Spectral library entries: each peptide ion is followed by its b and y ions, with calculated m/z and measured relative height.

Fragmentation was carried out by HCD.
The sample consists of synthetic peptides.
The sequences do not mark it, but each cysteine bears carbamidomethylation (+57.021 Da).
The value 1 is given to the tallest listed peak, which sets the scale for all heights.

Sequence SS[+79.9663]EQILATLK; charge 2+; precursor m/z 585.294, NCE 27
147.1128|0.24 "y1"
255.0377|0.06 "b2"
260.1969|0.18 "y2"
361.2445|0.34 "y3"
384.0803|0.02 "b3"
393.7578|0.05 "y7++"
432.2816|0.56 "y4"
458.2791|0.01 "y8++"
512.1389|0.04 "b4"
545.3657|1.00 "y5"
625.2229|0.03 "b5"
658.4498|0.89 "y6"
786.5084|0.56 "y7"
915.5510|0.12 "y8"
1082.5493|0.01 "y9"

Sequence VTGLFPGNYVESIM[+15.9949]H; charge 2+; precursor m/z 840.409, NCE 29
156.0768|0.05 "y1"
201.1234|0.05 "b2"
258.1448|0.09 "b3"
303.1122|0.02 "y2"
371.2289|0.15 "b4"
503.2282|0.05 "y4"
518.2973|0.10 "b5"
581.7635|0.21 "y10++"
632.2708|0.06 "y5"
655.2977|0.17 "y11++"
731.3392|0.05 "y6"
894.4026|0.02 "y7"
1008.4455|0.04 "y8"
1065.4669|0.06 "y9"
1162.5198|1.00 "y10"
1309.5881|0.17 "y11"

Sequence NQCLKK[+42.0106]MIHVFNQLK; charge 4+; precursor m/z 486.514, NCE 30
147.1128|0.67 "y1"
243.1088|0.13 "b2"
260.1969|0.24 "y2"
374.7213|0.06 "y6++"
443.2507|0.47 "y7++"
476.6112|0.36 "y11+++"
499.7927|0.18 "y8++"
502.2984|0.27 "y4"
514.3059|0.73 "y12+++"
565.3130|0.46 "y9++"
567.6495|1.00 "y13+++"
610.3357|0.25 "y14+++"
649.3668|0.63 "y5"
650.3657|0.95 "y10++"
714.4132|0.15 "y11++"
748.4352|0.46 "y6"
770.9553|0.09 "y12++"
778.3972|0.05 "b12++"
885.4941|0.16 "y7"

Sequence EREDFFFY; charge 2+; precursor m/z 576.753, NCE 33
182.0812|0.58 "y1"
286.1510|0.02 "b2"
329.1496|0.26 "y2"
530.2205|0.26 "b4"
677.2889|0.49 "b5"
824.3574|1.00 "b6"
971.4258|0.39 "b7"

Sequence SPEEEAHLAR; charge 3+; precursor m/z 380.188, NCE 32
175.1190|0.41 "y1"
185.0921|0.14 "b2"
246.1561|0.50 "y2"
248.6532|0.54 "y4++"
284.1717|0.29 "y5++"
314.1347|0.03 "b3"
348.6930|0.09 "y6++"
359.2401|1.00 "y3"
413.2143|0.14 "y7++"
477.7356|0.21 "y8++"
496.2990|0.58 "y4"
526.2620|0.05 "y9++"
567.3362|0.47 "y5"
643.2570|0.01 "b6"
696.3787|0.41 "y6"
825.4213|0.20 "y7"
954.4639|0.14 "y8"

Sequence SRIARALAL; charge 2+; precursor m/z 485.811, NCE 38
132.1019|0.62 "y1"
203.1390|0.52 "y2"
244.1404|0.27 "b2"
292.6850|0.46 "b5++"
328.2036|0.14 "b6++"
357.2245|0.07 "b3"
384.7456|0.18 "b7++"
420.2641|0.23 "b8++"
428.2616|0.14 "b4"
442.2954|0.11 "y8++"
543.3613|0.12 "y5"
614.3984|0.88 "y6"
727.4825|1.00 "y7"
768.4839|0.04 "b7"

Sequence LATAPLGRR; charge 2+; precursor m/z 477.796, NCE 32
175.1190|0.79 "y1"
185.1284|0.76 "b2"
286.1761|0.59 "b3"
299.6928|0.89 "y5++"
331.2201|0.03 "y2"
335.2114|0.45 "y6++"
357.2133|0.05 "b4"
385.7352|0.80 "y7++"
388.2415|0.09 "y3"
421.2538|0.70 "y8++"
454.2660|0.01 "b5"
501.3256|0.08 "y4"
598.3784|1.00 "y5"
669.4155|0.21 "y6"
770.4631|0.32 "y7"
780.4727|0.14 "b8"
841.5002|0.11 "y8"

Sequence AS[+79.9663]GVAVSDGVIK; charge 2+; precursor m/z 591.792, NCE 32
147.1128|0.13 "y1"
239.0428|0.03 "b2"
260.1969|0.14 "y2"
296.0642|0.01 "b3"
359.2653|0.02 "y3"
394.7292|0.01 "y8++"
395.1326|0.04 "b4"
416.2867|0.18 "y4"
531.3137|0.08 "y5"
618.3457|0.71 "y6"
717.4141|0.56 "y7"
788.4512|1.00 "y8"
887.5197|0.09 "y9"
944.5411|0.04 "y10"

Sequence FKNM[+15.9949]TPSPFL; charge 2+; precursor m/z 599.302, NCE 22
276.1707|0.21 "b2"
279.1703|0.21 "y2"
376.2231|1.00 "y3"
460.2207|0.29 "b8++"
463.2551|0.07 "y4"
533.7549|0.57 "b9++"
537.2490|0.14 "b4"
560.3079|0.50 "y5"
638.2966|0.50 "b5"
661.3555|0.14 "y6"
822.3815|0.79 "b7"
919.4342|0.07 "b8"
1066.5027|0.14 "b9"

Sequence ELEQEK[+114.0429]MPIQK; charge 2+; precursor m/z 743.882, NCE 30
147.1128|0.17 "y1"
243.1339|0.18 "b2"
275.1714|0.26 "y2"
372.1765|0.08 "b3"
388.2554|0.07 "y3"
429.7469|0.02 "y6++"
485.3082|1.00 "y4"
494.2682|0.01 "y7++"
500.2351|0.07 "b4"
558.2975|0.05 "y8++"
616.3487|0.38 "y5"
622.8188|0.07 "y9++"
629.2777|0.07 "b5"
679.3608|0.04 "y10++"
858.4866|0.31 "y6"
871.4156|0.05 "b6"
987.5292|0.29 "y7"
1002.4561|0.08 "b7"
1115.5878|0.16 "y8"
1212.5929|0.02 "b9"
1244.6304|0.13 "y9"
1340.6515|0.02 "b10"